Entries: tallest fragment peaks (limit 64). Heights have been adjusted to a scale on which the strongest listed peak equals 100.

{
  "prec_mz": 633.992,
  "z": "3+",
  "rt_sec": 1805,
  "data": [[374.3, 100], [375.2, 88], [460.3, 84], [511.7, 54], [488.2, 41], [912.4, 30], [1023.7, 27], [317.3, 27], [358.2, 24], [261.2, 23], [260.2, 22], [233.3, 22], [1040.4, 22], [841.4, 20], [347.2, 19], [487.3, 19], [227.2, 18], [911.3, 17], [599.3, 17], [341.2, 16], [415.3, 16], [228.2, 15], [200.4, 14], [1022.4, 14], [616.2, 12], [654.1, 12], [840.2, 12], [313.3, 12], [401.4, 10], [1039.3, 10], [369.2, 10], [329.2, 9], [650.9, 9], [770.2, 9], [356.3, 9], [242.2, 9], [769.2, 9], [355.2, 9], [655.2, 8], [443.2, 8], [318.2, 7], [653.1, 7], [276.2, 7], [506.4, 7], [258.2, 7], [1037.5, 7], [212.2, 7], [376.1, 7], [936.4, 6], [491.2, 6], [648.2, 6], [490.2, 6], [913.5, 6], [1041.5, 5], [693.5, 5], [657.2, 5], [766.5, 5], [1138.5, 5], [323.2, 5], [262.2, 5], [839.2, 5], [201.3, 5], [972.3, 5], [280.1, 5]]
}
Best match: PSLAHSVHVEADGLEPNK
Chance of being right: 0.99
Chemical formula: C82H130N24O28
Calculated mass: 1898.9486 Da
Bond coverage: 8 of 17
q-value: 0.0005
From protein: Alkaline phosphatase D (phoD, P42251)
Residues: 125-142
Organism: Bacillus subtilis
Observed mass: 1898.954 Da
Peak identities:
- 261.2: y2
- 280.1: b3-H2O
- 329.2: y6²⁺
- 341.2: y3-NH3 or a4
- 358.2: y3
- 369.2: b4
- 415.3: b8²⁺ or b12³⁺
- 487.3: y4
- 488.2: b5-H2O
- 506.4: b5
- 511.7: y14³⁺
- 650.9: b13²⁺
- 657.2: y6
- 766.5: y14²⁺
- 972.3: y9

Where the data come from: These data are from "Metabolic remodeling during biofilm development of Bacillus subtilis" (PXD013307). The sample was taken from Bacillus subtilis subsp. subtilis NCIB 3610 = ATCC 6051 = DSM 10. Sample details: strain: NCIB 3610; material: pellicle biofilm cells; time: 32 h. The digestion used trypsin. Fragmented by HCD. MS2 resolution: low (0.5 m/z tolerance).